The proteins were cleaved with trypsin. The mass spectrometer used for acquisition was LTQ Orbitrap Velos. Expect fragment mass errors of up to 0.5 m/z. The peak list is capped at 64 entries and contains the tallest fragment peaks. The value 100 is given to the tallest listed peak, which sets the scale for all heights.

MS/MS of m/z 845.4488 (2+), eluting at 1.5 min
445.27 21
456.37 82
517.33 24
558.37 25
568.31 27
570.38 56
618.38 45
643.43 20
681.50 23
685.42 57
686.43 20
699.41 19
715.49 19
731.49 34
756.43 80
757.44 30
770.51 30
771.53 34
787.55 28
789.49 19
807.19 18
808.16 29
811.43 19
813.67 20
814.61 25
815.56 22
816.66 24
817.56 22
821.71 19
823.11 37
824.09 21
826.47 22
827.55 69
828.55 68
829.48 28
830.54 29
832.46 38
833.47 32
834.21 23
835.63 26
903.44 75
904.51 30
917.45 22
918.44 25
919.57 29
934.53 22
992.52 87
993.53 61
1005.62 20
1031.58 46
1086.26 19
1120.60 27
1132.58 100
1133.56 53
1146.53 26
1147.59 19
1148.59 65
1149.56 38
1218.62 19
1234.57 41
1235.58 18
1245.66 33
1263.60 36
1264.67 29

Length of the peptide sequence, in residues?
Residues: 15.

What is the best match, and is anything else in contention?
LM(+15.99)ALITQFADNPALR
Conf.: confident

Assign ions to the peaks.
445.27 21 b4
456.37 82 y4
517.33 24 ?
558.37 25 b5
568.31 27 ?
570.38 56 y5
618.38 45 ?
643.43 20 ?
681.50 23 ?
685.42 57 y6
686.43 20 y6 M+1
699.41 19 ?
715.49 19 y13^2
731.49 34 ?
756.43 80 y7
757.44 30 y7 M+1
770.51 30 ?
771.53 34 ?
787.55 28 b7
789.49 19 ?
807.19 18 ?
808.16 29 ?
811.43 19 ?
813.67 20 ?
814.61 25 ?
815.56 22 ?
816.66 24 ?
817.56 22 ?
821.71 19 ?
823.11 37 ?
824.09 21 ?
826.47 22 ?
827.55 69 ?
828.55 68 ?
829.48 28 ?
830.54 29 ?
832.46 38 ?
833.47 32 ?
834.21 23 ?
835.63 26 ?
903.44 75 y8
904.51 30 y8 M+1
917.45 22 b8-NH3
918.44 25 ?
919.57 29 ?
934.53 22 b8
992.52 87 ?
993.53 61 ?
1005.62 20 b9
1031.58 46 y9
1086.26 19 ?
1120.60 27 b10
1132.58 100 y10
1133.56 53 y10 M+1
1146.53 26 ?
1147.59 19 ?
1148.59 65 ?
1149.56 38 ?
1218.62 19 ?
1234.57 41 b11
1235.58 18 b11 M+1
1245.66 33 y11
1263.60 36 ?
1264.67 29 ?